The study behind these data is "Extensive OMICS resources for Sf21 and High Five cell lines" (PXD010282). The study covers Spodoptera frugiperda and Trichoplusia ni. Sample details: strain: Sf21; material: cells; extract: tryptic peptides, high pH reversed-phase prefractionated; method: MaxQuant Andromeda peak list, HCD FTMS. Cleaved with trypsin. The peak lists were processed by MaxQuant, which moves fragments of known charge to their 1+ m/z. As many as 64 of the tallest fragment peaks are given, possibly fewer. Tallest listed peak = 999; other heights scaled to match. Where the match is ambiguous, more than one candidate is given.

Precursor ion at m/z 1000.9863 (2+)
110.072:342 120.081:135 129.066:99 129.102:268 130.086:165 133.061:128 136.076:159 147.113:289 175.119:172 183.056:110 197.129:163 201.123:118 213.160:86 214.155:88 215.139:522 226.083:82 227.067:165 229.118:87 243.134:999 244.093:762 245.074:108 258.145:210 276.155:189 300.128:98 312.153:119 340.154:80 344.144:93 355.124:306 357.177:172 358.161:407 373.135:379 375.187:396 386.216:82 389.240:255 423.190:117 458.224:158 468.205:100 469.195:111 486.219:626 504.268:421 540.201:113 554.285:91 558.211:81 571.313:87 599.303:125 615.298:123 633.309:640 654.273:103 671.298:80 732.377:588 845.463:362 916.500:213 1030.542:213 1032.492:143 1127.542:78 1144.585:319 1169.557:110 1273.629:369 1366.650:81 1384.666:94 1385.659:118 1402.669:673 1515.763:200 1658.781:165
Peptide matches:
#1 IEDQIEENNALVEDLEK (confidence 0.99)
Molecular formula: C84H137N21O35
Error: -0.3 ppm
Intensity explained: 77%
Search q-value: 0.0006
Stretches of unproven order: I1-E2
Fragment ions: 147.113 is y1, 276.155 is y2, 389.240 is y3, 504.268 is y4, 633.309 is y5, 732.377 is y6, 845.463 is y7, 916.500 is y8, 1030.542 is y9, 1144.585 is y10, 1273.629 is y11, 1402.669 is y12, 1515.763 is y13, 243.134 is b2, 358.161 is b3, 486.219 is b4, 599.303 is b5, 129.102 is y1-H2O, 130.086 is y1-NH3, 258.145 is y2-H2O, 615.298 is y5-H2O, 1384.666 is y12-H2O, 340.154 is b3-H2O, 468.205 is b4-H2O, 469.195 is b4-NH3, 215.139 is a2, 458.224 is a4, 201.123 is VE-CO internal, 213.160 is LV internal, 227.067 is ED-H2O internal, 229.118 is VE internal, 244.093 is DQ internal, 245.074 is ED internal, 300.128 is NNA internal, 344.144 is VED internal, 355.124 is EDQ-H2O internal, 357.177 is DQI internal, 373.135 is EDQ internal, 1385.659 is y12-H2O isotope